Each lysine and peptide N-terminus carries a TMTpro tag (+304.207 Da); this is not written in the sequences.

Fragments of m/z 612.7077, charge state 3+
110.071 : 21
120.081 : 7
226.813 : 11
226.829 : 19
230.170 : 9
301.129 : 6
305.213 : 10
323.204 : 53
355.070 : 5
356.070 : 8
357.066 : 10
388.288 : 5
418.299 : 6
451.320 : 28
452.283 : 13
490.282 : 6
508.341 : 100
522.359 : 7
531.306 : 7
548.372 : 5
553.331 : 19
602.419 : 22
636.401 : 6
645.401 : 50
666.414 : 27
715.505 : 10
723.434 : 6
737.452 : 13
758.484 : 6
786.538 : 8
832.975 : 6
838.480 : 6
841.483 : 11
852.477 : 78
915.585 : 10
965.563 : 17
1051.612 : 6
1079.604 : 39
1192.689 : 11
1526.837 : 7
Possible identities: {"LLALAEPTSNAK": 0.90}
Mods: only the fixed ones
Elemental formula: C70[13C]14H144N16[15N]4O24
Calculated mass: 1835.1013 Da
Precursor error: -0.0 ppm
Observed mass: 1835.101 Da
Residues the ladder does not order: L2-A3, P7-T8
Matched peaks: [(305.213, "intact tag"), (418.299, "b1"), (451.320, "y1"), (522.359, "y2"), (602.419, "b3"), (636.401, "y3"), (715.505, "b4"), (723.434, "y4"), (786.538, "b5"), (915.585, "b6")]

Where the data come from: The proteins had been digested by trypsin. Data acquired on Orbitrap Fusion Lumos.